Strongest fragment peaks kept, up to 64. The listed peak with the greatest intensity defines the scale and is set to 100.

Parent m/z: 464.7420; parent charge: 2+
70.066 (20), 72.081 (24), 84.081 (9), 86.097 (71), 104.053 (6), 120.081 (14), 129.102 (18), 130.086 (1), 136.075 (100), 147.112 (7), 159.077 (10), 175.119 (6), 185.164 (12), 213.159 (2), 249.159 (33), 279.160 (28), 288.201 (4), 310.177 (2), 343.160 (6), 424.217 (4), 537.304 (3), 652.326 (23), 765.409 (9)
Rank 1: YLDINYK (prob. 99%)
Formula: C44H65N9O13; Intensity explained: 70%; Bond coverage: 6 of 6; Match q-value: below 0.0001; Protein match: dihydrouracil dehydrogenase (NAD(+)) (pydA, Q88FQ0); Location: 329-335; Precursor neutral mass: 927.469 Da; Order not shown by the fragments: none
What each peak is: immonium K-NH3 (84.081), immonium L/I (86.097), y1-H2O (129.102), y1-NH3 (130.086), immonium Y (136.075), y1 (147.112), a2 (249.159), y2 (310.177), internal DIN (343.160), y3 (424.217), y4 (537.304), y5 (652.326), y6 (765.409)

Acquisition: Source organism: Pseudomonas putida KT2440. Sample conditions: strain: PaW85 (KT2440 isogenic); material: whole cells; genotype: rluA deletion; medium: M9 glucose + casamino acids; time: mid-log phase. Digestion protease: trypsin. Mass spectrometer used: LTQ Orbitrap XL.